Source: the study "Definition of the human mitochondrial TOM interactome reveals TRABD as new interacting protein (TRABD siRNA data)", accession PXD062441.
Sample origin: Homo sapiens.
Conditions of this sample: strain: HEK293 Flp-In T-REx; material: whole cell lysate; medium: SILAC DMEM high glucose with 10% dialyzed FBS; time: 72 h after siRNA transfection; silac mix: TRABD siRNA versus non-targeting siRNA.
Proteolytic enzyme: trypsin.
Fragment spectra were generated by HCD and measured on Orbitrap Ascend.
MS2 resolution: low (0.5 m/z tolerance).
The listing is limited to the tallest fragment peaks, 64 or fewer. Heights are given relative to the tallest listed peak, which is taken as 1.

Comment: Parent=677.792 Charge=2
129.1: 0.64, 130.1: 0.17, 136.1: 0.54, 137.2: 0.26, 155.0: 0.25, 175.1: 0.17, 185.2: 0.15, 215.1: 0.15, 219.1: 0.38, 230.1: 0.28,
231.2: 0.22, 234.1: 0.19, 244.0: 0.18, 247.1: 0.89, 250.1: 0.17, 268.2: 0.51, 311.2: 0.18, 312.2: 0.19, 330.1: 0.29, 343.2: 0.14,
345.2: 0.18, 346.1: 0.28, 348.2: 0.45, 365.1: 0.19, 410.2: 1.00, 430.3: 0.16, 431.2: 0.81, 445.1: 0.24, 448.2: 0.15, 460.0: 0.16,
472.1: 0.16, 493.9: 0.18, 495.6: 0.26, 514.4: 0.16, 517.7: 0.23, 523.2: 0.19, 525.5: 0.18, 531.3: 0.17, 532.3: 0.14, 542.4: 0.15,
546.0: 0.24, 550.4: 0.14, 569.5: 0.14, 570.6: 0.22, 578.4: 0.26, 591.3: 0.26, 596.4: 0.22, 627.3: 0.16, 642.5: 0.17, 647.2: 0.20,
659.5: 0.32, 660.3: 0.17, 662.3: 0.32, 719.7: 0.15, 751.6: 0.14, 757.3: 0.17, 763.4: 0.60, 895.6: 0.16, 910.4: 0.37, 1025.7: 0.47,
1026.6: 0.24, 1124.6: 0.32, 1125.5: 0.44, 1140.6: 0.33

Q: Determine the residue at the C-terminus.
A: Arginine (R).

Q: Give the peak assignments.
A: immonium Y = 136.1 | y(1) = 185.2 | b(2) = 215.1 | b(3) = 330.1 | y(2) = 348.2 | b(4) = 445.1 | y(4) = 591.3 | y(5) = 662.3 | y(6) = 763.4 | y(7) = 910.4 | y(8) = 1025.7 | y(8) isotope = 1026.6 | y(9) = 1140.6

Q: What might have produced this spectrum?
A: VDDDFTAQDYR(+10) (99%)

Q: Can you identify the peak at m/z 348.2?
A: The identity of the m/z 348.2 peak is y(2): the last 2 residues (YR), charge 1+.

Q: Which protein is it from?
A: Cytokine receptor-like factor 3 (CRLF3, Q8IUI8), residues 202 to 212.

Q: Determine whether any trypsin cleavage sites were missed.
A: Zero missed sites.

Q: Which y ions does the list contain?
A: y1, y2, y4, y5, y6, y7, y8 and y9.